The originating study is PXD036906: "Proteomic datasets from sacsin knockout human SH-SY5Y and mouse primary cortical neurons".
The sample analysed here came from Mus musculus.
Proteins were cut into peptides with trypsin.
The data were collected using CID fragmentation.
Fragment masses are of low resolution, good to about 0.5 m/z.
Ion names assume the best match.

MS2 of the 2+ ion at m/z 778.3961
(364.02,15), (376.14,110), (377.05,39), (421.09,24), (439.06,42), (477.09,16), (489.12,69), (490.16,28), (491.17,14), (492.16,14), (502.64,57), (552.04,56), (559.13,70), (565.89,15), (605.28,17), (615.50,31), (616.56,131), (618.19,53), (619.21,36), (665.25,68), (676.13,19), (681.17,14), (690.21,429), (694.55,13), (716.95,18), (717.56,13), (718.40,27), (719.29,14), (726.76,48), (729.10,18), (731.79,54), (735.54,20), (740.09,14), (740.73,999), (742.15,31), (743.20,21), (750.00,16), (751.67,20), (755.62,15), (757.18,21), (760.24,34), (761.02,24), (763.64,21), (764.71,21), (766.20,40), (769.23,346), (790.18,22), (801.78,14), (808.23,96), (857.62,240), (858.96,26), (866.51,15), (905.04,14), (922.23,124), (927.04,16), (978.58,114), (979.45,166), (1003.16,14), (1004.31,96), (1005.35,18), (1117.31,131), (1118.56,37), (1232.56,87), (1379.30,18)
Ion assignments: prec-H2O++ 769.23, b8 1117.31, b7 1004.31, b9 1232.56, y5 552.04, y4 439.06, y7 766.20, y4-H2O 421.09, b5 790.18, b7 iso1 1005.35
Match: (tmt)-FDLGQDVIDFTG
Confidence: high, 99%
Formula: C68[13C]4H107N14[15N]O23 | Error: +0.5 ppm | Peptide ends: one end was not made by the enzyme | Residues whose order the peaks leave open: F1-Q5, D6-V7, F10-G12